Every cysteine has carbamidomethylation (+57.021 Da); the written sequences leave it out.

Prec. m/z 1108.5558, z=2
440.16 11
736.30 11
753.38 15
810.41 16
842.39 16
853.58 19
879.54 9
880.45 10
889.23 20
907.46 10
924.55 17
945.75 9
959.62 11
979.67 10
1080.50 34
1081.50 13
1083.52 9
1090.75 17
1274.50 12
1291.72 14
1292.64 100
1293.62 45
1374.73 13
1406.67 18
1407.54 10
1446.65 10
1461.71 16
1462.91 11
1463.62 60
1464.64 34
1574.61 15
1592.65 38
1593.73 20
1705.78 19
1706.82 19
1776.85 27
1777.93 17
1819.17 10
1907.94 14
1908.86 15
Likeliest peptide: AINVLLEGNPDTHSWEMVGK[Label:13C(6)] (0.99)
Modified residues: a heavy SILAC label on K20 | Elemental formula: C91[13C]6H152N26O31S | Theoretical neutral mass: 2215.1039 Da | Precursor mass error: -3.1 ppm | Matched intensity: 85% | Backbone bonds with an ion: 11 of 19 | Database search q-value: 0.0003 | Measured neutral mass: 2215.097 Da
Interpreted peaks: 440.16 y4 | 842.39 y7 | 1080.50 y9 | 1292.64 y11 | 1406.67 y12 | 1463.62 y13 | 1592.65 y14 | 1705.78 y15 | 853.58 y15^2 | 959.62 y17^2 | 753.38 b7 | 810.41 b8 | 924.55 b9 | 1374.73 b13 | 1461.71 b14 | 1776.85 b16 | 1907.94 b17 | 1274.50 y11-H2O | 1446.65 y13-NH3 | 1574.61 y14-H2O | 736.30 b7-NH3 | 907.46 b9-NH3 | 1081.50 y9 13C | 1293.62 y11 13C | 1407.54 y12 13C | 1464.64 y13 13C | 1593.73 y14 13C | 1706.82 y15 13C | 1777.93 b16 13C | 1908.86 b17 13C

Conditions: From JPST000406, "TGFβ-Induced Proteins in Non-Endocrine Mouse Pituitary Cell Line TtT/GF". Sample source (organism): Mus musculus. Sample conditions: strain: TtT/GF; material: cultured cells; silac mix: vehicle (light) and SB431542 TGFβ receptor I inhibitor (heavy); fraction: fraction 4. Proteins were subjected to digestion with trypsin. Instrument: LTQ Orbitrap. Low-resolution MS/MS; allow 0.5 m/z on fragment masses.